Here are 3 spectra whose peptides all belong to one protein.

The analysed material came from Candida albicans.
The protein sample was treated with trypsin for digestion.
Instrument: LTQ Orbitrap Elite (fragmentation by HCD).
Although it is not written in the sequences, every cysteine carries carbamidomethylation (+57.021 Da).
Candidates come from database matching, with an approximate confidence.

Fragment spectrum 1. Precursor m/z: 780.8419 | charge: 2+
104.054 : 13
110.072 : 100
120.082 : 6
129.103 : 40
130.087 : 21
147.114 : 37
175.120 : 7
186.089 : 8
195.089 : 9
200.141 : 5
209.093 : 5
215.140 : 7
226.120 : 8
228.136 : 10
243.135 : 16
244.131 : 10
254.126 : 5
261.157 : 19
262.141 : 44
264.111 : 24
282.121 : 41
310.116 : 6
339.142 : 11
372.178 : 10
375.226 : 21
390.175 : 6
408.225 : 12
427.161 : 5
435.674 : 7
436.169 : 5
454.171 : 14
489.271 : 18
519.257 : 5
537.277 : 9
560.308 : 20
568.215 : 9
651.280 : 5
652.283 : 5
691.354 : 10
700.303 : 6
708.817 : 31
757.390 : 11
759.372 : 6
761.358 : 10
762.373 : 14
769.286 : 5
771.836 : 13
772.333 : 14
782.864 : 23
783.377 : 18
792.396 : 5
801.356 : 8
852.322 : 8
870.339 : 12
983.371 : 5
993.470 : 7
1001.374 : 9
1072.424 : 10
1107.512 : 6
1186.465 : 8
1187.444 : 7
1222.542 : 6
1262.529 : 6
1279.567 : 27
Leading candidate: SGHGDNSNTMANLDK 99%
Annotated peaks: 104.054 = immonium M; 110.072 = immonium H; 129.103 = y1-H2O+; 130.087 = y1-NH3+; 147.114 = y1+; 186.089 = int. AN; 195.089 = int. GH; 200.141 = int. NL-CO; 228.136 = int. NL; 244.131 = y2-H2O+; 254.126 = a3+; 262.141 = y2+; 264.111 = b3-H2O+; 282.121 = b3+; 310.116 = int. HGD; 339.142 = b4+; 375.226 = y3+; 427.161 = b9-NH3++; 435.674 = b9++; 454.171 = b5+; 489.271 = y4+; 560.308 = y5+; 568.215 = b6+; 691.354 = y6+; 700.303 = y13-NH3++; 708.817 = y13++; 769.286 = b8+; 771.836 = precursor-H2O++; 772.333 = precursor-NH3++; 792.396 = y7+; 852.322 = b9-H2O+; 870.339 = b9+; 983.371 = b10-H2O+; 993.470 = y9+; 1001.374 = b10+; 1072.424 = b11+; 1107.512 = y10+; 1186.465 = b12+; 1222.542 = y11+; 1262.529 = y12-NH3+; 1279.567 = y12+

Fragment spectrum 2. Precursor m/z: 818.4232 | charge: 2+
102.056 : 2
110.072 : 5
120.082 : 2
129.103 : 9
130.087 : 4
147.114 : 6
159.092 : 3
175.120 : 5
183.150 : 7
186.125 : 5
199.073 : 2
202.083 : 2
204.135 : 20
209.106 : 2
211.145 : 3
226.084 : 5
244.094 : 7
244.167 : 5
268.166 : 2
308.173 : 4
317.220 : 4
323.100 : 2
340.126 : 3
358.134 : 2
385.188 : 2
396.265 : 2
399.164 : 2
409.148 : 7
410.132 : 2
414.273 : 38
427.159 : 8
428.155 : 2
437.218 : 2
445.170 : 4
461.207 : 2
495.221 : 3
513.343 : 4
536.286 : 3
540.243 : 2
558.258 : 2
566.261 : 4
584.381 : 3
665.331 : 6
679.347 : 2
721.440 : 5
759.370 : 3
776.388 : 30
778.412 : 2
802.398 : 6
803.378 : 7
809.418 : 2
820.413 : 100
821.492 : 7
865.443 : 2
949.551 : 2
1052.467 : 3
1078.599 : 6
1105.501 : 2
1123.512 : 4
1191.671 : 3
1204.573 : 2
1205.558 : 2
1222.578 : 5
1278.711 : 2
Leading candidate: ENNSIEEVHAVPIGK 99%
Annotated peaks: 102.056 = a1+; 110.072 = immonium H; 129.103 = y1-H2O+; 130.087 = y1-NH3+; 147.114 = y1+; 186.125 = y2-H2O+; 204.135 = y2+; 226.084 = b2-H2O+; 244.094 = b2+; 268.166 = int. AVP; 308.173 = int. VHA; 317.220 = y3+; 340.126 = b3-H2O+; 358.134 = b3+; 396.265 = y4-H2O+; 414.273 = y4+; 427.159 = b4-H2O+; 437.218 = int. EVHA; 445.170 = b4+; 495.221 = int. EEVH; 513.343 = y5+; 540.243 = b5-H2O+; 558.258 = b5+; 584.381 = y6+; 721.440 = y7+; 809.418 = precursor-H2O++; 949.551 = y9+; 1052.467 = b9+; 1078.599 = y10+; 1105.501 = b10-H2O+; 1123.512 = b10+; 1191.671 = y11+; 1204.573 = b11-H2O+; 1205.558 = b11-NH3+; 1222.578 = b11+; 1278.711 = y12+

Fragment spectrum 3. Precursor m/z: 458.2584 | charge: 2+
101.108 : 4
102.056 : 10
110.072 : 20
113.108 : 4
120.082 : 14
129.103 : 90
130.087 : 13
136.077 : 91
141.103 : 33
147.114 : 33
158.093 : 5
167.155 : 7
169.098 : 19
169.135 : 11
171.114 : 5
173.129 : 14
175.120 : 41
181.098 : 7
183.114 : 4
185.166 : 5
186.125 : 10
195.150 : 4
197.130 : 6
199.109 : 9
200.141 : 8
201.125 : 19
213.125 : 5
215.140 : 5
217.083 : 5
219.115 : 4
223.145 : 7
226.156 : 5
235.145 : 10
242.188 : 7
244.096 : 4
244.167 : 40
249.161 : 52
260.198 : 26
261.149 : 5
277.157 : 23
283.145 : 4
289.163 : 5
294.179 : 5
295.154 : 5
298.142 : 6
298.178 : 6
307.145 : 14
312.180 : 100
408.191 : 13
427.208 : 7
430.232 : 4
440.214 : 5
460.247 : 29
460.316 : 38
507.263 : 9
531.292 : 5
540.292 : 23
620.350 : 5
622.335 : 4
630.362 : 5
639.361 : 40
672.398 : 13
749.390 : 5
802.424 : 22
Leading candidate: IYVLDHR 99%
Annotated peaks: 110.072 = immonium H; 136.077 = immonium Y; 158.093 = y1-NH3+; 175.120 = y1+; 249.161 = a2+; 277.157 = b2+; 295.154 = y2-NH3+; 312.180 = y2+; 427.208 = y3+; 540.292 = y4+; 622.335 = y5-NH3+; 639.361 = y5+; 802.424 = y6+

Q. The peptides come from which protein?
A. Mitofusin (FZO1, Q59P94).

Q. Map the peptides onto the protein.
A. SGHGDNSNTMANLDK (177-191), ENNSIEEVHAVPIGK (266-280), IYVLDHR (313-319).

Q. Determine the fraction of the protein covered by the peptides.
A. covered=37; length=874 residues; coverage=4%